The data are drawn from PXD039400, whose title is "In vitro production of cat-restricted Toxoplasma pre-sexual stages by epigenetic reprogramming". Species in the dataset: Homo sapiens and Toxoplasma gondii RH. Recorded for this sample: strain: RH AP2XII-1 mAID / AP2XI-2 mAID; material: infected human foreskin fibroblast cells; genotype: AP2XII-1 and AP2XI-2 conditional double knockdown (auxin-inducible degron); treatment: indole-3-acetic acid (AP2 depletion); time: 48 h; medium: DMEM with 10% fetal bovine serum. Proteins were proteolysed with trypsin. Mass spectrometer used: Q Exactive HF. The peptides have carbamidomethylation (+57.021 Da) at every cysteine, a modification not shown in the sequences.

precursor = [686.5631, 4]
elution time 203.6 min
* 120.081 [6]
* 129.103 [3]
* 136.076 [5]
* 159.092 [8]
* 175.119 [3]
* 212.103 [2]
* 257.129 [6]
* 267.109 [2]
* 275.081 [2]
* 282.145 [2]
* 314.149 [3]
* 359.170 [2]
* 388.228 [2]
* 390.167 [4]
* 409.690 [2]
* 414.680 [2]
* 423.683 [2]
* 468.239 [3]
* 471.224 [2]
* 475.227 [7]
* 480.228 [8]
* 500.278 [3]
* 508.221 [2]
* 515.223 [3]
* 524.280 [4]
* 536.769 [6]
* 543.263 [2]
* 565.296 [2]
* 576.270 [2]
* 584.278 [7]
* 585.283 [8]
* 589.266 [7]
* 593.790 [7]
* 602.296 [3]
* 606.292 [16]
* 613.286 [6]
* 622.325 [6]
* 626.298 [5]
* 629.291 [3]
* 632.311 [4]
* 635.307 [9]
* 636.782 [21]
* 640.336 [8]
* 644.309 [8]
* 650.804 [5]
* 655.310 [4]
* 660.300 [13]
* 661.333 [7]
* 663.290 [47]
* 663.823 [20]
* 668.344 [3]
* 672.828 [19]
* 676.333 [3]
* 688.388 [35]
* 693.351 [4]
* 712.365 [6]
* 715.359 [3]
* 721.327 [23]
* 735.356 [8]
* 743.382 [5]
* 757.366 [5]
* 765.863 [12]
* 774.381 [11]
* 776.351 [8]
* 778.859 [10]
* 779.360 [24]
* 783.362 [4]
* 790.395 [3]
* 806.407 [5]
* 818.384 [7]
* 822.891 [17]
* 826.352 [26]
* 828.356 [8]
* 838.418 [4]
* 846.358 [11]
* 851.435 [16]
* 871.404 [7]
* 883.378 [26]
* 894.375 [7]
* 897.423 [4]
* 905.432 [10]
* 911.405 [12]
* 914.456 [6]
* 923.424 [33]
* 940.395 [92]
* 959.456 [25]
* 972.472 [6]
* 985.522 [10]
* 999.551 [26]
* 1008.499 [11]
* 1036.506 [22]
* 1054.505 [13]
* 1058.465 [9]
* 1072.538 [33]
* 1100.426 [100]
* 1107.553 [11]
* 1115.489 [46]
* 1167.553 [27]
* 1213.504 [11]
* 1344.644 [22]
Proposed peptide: EHNAHAWLLNTGWICGGYGMNEGR (99%)
Error: +1.9 ppm; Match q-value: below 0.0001; Precursor neutral mass: 2742.223 Da
Marked peaks: 136.076 is Imm-Y, 159.092 is Imm-W, 175.119 is y1, 267.109 is b2, 275.081 is internal-CGG, 414.680 is b7-H2O++, 423.683 is b7++, 471.224 is b8-H2O++, 475.227 is y4, 480.228 is b8++, 536.769 is b9++, 585.283 is b10-NH3++, 593.790 is b10++, 635.307 is b11-H2O++, 644.309 is b11++, 663.290 is y6, 663.823 is b12-H2O++, 672.828 is b12++, 757.366 is b13-NH3++, 765.863 is b13++, 826.352 is y7, 828.356 is b7-H2O, 846.358 is b7, 883.378 is y8, 940.395 is y9, 959.456 is b8, 1054.505 is b9-H2O, 1072.538 is b9, 1100.426 is y10, 1213.504 is y11, 1344.644 is b12
Probably co-isolated: ASQKPQPNFPSPEYMIFDHEFTK (4+), giving 661.333 is y5, 851.435 is b8, 923.424 is y7, 1036.506 is y8, 1167.553 is y9